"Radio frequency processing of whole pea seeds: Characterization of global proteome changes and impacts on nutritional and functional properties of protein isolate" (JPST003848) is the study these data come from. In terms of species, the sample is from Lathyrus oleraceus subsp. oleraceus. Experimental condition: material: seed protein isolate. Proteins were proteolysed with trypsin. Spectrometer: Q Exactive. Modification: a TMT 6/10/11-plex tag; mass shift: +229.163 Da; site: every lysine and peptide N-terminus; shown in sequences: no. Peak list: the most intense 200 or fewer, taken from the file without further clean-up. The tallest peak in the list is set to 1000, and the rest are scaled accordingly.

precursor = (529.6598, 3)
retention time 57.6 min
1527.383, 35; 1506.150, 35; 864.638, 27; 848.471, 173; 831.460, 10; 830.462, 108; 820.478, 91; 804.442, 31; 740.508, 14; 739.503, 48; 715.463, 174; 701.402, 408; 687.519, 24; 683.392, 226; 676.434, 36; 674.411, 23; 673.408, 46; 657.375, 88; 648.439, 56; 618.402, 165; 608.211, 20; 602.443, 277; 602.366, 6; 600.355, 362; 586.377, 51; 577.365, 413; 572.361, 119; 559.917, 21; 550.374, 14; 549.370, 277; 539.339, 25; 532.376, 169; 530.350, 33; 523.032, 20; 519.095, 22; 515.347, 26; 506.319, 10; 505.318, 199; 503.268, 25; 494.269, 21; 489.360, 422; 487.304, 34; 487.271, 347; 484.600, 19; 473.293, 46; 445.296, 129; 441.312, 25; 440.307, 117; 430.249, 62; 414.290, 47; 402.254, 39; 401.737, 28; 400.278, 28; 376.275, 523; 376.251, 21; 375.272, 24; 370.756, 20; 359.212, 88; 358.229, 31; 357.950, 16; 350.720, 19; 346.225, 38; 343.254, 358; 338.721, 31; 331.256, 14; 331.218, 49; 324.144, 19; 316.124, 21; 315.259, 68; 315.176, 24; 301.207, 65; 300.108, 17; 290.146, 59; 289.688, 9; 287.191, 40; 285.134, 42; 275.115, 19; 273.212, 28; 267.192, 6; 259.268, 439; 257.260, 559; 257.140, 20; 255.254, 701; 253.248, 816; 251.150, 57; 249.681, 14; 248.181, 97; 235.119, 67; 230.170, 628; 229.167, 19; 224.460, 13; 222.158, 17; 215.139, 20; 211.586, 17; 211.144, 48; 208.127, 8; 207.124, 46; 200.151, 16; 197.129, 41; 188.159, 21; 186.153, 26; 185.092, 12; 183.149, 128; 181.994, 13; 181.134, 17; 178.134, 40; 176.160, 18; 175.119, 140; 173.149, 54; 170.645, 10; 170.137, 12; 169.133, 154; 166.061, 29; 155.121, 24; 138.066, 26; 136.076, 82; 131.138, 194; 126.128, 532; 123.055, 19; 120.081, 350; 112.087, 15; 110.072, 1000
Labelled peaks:
| m/z | ion |
|---|---|
| 376.28 | y1 |
| 489.36 | y2 |
| 602.44 | y3 |
| 739.50 | y4 |
| 359.21 | b1 |
| 430.25 | b2 |
| 487.27 | b3 |
| 600.36 | b4 |
| 701.40 | b5 |
| 848.47 | b6 |
| 683.39 | b5-H2O |
| 830.46 | b6-H2O |
| 331.22 | a1 |
| 402.25 | a2 |
| 572.36 | a4 |
| 673.41 | a5 |
| 820.48 | a6 |
| 110.07 | immonium H |
| 120.08 | immonium F |
| 230.17 | intact tag |
| 126.13 | tag reporter |
| 131.14 | tag reporter |
| 674.41 | a5 13C |
| 740.51 | y4 13C |
| 831.46 | b6-H2O 13C |
Peptide matches:
* EAGLTFHLLK	99%
Modifications: only the fixed ones | Chemical formula: C69[13C]8H125N15[15N]2O18 | Bond coverage: 9 of 9 | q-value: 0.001 | Residues the ladder does not order: none